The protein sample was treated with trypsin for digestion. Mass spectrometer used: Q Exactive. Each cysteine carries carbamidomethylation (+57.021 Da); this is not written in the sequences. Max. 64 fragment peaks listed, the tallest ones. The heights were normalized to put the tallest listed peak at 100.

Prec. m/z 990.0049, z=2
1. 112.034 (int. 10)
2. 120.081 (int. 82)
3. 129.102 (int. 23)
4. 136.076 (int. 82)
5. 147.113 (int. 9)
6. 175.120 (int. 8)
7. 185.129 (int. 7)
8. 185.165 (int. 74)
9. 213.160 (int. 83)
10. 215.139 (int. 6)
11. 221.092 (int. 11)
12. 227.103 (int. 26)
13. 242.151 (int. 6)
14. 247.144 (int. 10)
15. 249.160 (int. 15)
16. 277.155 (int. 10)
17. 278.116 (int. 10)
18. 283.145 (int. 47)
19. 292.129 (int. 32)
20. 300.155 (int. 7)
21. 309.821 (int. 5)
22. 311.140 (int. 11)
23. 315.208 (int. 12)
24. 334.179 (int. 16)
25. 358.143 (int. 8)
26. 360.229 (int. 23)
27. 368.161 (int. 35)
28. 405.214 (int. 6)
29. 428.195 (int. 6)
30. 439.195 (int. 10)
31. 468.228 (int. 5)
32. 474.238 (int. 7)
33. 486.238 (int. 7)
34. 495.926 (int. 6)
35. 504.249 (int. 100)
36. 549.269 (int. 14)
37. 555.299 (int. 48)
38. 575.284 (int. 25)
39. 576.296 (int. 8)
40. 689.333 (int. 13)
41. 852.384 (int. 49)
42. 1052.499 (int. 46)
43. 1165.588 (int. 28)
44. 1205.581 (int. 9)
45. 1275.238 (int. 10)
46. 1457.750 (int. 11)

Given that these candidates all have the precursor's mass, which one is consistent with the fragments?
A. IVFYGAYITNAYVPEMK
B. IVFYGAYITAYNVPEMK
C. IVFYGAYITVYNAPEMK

C fits best. A count of matched b and y ions gives 6 for A, 6 for B and 9 for C.

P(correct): 0.99
Assigned peaks: 147.113 -> y1; 504.249 -> y4; 575.284 -> y5; 689.333 -> y6; 852.384 -> y7; 1052.499 -> y9; 1165.588 -> y10; 213.160 -> b2; 360.229 -> b3; 129.102 -> y1-H2O; 486.238 -> y4-H2O; 1457.750 -> b13-H2O; 185.165 -> a2; 215.139 -> internal IT; 221.092 -> internal YG; 227.103 -> internal PE; 247.144 -> internal VF; 249.160 -> internal YI-CO; 277.155 -> internal YI; 283.145 -> internal FY-CO; 292.129 -> internal YGA; 311.140 -> internal FY; 358.143 -> internal PEM; 368.161 -> internal FYG; 405.214 -> internal GAYI; 439.195 -> internal FYGA; 120.081 -> imm F; 136.076 -> imm Y